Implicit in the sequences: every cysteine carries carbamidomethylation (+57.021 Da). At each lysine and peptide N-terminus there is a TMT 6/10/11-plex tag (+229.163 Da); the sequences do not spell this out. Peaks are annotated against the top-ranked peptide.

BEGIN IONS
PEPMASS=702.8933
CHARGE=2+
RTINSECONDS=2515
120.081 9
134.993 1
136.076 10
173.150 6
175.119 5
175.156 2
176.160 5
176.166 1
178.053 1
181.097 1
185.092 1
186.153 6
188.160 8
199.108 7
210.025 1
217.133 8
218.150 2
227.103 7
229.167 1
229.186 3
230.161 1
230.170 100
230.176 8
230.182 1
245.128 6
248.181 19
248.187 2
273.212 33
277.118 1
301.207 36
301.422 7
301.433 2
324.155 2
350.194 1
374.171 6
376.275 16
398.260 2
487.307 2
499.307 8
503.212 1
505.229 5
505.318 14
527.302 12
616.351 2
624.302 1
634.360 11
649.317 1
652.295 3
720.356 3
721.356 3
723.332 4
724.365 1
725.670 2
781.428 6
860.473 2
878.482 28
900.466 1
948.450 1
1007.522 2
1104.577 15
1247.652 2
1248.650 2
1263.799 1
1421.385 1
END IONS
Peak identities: 376.28 -> y1, 505.32 -> y2, 634.36 -> y3, 781.43 -> y4, 878.48 -> y5, 1007.52 -> y6, 1104.58 -> y7, 301.21 -> b1, 398.26 -> b2, 527.30 -> b3, 900.47 -> b6, 487.31 -> y2-H2O, 616.35 -> y3-H2O, 860.47 -> y5-H2O, 273.21 -> a1, 499.31 -> a3, 199.11 -> internal PE-CO, 217.13 -> internal PF-CO, 227.10 -> internal PE, 245.13 -> internal PF, 277.12 -> internal FE, 324.16 -> internal PEP, 374.17 -> internal EPF, 503.21 -> internal EPFE, 120.08 -> immonium F, 230.17 -> tag ion
Rank 1: APEPFEEK 0.99
PTMs: only the fixed ones; Elemental formula: C59[13C]8H103N11[15N]2O19; Calculated monoisotopic mass: 1403.7702 Da; Bonds covered: 7 of 7; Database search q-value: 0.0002; Observed mass: 1403.772 Da; Stretches of unproven order: none

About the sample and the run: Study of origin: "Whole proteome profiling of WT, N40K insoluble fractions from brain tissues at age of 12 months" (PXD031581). Species sampled: Mus musculus. Recorded for this sample: run type: fraction series; material: hippocampus; time: 12 months of age; extract: RIPA-insoluble fraction (8 M urea, 2% SDS); tmt mix: wild type and N40K transgenic; fraction: 30. Cleaved with trypsin. Instrument: Q Exactive HF (fragmentation by HCD).